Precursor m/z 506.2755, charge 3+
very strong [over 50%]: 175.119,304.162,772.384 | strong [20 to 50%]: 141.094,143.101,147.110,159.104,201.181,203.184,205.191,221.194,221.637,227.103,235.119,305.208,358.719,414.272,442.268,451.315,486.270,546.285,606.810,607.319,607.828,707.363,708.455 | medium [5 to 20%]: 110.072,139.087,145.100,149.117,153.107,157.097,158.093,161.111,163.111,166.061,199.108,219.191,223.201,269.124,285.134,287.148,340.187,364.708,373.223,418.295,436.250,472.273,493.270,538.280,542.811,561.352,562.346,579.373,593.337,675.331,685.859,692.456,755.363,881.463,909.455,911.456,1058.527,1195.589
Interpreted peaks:
  175.119 y1
  304.162 y2
  546.285 y4
  675.331 y5
  772.384 y6
  538.280 y8 2+
  442.268 b1
  221.637 b1 2+
  373.223 b3 2+
  486.270 b5 2+
  542.811 b6 2+
  158.093 y1-NH3
  755.363 y6-NH3
  911.456 y7-NH3
  1058.527 y8-NH3
  364.708 b3-NH3 2+
  414.272 a1
  561.352 a2
  199.108 PE-CO internal
  227.103 PE internal
  340.187 PEL internal
  110.072 immonium H
Sequences that fit:
  [+304.2054]-HFRPELEER 0.99
Molecular formula: C60[13C]7H105N20[15N]O19
Theoretical neutral mass: 1515.8101 Da
Precursor error: -3.6 ppm
Matched intensity: 44%
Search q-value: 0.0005
Stretches of unproven order: F2-R3

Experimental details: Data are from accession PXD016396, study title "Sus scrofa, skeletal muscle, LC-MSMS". The specimen is from Sus scrofa domesticus. Digestion was done with trypsin. Mass spectrometer Orbitrap Fusion, fragmentation HCD.